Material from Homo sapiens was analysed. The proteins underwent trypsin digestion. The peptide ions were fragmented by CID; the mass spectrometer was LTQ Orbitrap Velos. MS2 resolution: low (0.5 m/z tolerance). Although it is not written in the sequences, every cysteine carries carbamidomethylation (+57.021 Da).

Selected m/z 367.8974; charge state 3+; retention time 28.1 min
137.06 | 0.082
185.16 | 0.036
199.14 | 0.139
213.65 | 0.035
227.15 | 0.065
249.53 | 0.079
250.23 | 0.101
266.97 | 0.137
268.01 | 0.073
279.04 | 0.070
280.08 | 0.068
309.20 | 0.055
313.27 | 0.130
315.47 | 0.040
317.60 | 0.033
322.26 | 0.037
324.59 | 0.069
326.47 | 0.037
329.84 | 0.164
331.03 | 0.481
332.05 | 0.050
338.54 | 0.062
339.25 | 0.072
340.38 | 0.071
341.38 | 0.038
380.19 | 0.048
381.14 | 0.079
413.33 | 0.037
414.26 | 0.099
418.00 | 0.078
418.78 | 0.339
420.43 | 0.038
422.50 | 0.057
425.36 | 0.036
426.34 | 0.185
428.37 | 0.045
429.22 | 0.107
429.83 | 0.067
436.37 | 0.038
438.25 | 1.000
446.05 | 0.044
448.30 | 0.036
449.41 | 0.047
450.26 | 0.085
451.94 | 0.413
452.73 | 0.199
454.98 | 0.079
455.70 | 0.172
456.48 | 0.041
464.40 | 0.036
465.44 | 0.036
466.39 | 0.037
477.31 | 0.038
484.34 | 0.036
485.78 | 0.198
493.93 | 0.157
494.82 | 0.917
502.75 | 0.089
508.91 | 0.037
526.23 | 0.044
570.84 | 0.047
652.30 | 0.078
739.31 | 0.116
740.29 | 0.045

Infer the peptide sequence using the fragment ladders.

Given a precursor m/z of 367.8974 and a charge of 3+, the neutral mass equals 1100.670 Da.

y ladder from the C-terminus, baseline water + proton = 19.018:
y 185.16: +166.14 = a gap of unknown composition
y 313.27: +128.11 = K/Q
y 426.34: +113.07 = L/I
y 652.30: +225.96 = possibly E + P, or L/I + L/I (order not shown)
y 739.31: +87.01 = S
Spacing between the final y ion and MH+: 362.37 = a gap of unknown composition

Starting from a proton (1.007), the b series reads from the N-terminus:
b2 227.15: +226.14 = possibly E + P, or L/I + L/I (order not shown)
b 450.26: +223.11 = a gap of unknown composition

The complement of y 739.31 lies 136.22 from b 227.15: a gap of unknown composition

The steps fix (226.14 Da)(136.22 Da)S(225.96 Da)L(K/Q)(166.14 Da), where a mass stands for residues that they leave open. Mass does not tell L from I, so L stands for either.

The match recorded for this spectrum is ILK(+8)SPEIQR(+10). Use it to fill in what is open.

- IL: calculated 226.168, observed 226.14
- K(+8): calculated 136.109, observed 136.22
- PE: calculated 226.095, observed 225.96
- R(+10): calculated 166.109, observed 166.14
Total: 1100.667 Da calculated, 1100.670 Da from the precursor.

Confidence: 99%
Annotated peaks:
185.16 → y1
199.14 → a2
227.15 → b2
313.27 → y2
329.84 → b6-18^2
426.34 → y3
429.22 → y7-18^2
438.25 → y7^2
450.26 → b4
485.78 → y8-18^2
494.82 → y8^2
652.30 → y5
739.31 → y6
740.29 → y6+i